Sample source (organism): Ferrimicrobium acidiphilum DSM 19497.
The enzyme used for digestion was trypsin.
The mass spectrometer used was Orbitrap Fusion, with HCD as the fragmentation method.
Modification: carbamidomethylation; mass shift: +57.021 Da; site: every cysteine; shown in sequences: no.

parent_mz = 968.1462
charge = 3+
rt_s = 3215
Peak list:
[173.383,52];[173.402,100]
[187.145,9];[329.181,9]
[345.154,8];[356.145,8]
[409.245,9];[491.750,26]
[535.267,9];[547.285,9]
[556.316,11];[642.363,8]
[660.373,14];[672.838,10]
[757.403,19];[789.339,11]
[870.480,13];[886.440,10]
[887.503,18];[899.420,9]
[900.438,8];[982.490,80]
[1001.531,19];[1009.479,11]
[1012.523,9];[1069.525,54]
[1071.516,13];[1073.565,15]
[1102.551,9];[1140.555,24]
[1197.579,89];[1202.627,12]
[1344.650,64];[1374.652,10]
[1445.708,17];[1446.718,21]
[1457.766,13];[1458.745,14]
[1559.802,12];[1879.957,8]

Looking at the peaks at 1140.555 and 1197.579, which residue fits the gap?
For a gap of 57.024, the match is glycine (G), with residue mass 57.021.

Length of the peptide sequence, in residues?
It contains 27 residues.

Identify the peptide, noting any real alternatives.
TLNAFLGGLWQ(+0.98)DGALFGASPEEAFYVK (near certain, 98%)

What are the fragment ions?
a2 = 187.145, b3 = 329.181, int(PEE) = 356.145, y3 = 409.245, y8^2 = 491.750, y9^2 = 535.267, b5 = 547.285, y4 = 556.316, b6-H2O = 642.363, b6 = 660.373, y12^2 = 672.838, b9-NH3 = 870.480, b9 = 887.503, y8 = 982.490, y9 = 1069.525, b10 = 1073.565, y10 = 1140.555, y11 = 1197.579, b11 = 1202.627, y12 = 1344.650, b13 = 1374.652, b14 = 1445.708, b14 isotope = 1446.718

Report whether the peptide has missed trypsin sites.
None were missed.

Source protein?
Phage tail sheath protein (FEAC_28460, A0A0D8FR14), residues 452 to 478.

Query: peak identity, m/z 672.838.
The peak at m/z 672.838 is y12^2: the last 12 residues (FGASPEEAFYVK), charge 2+.

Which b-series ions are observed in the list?
b3, b5, b6, b9, b10, b11, b13 and b14.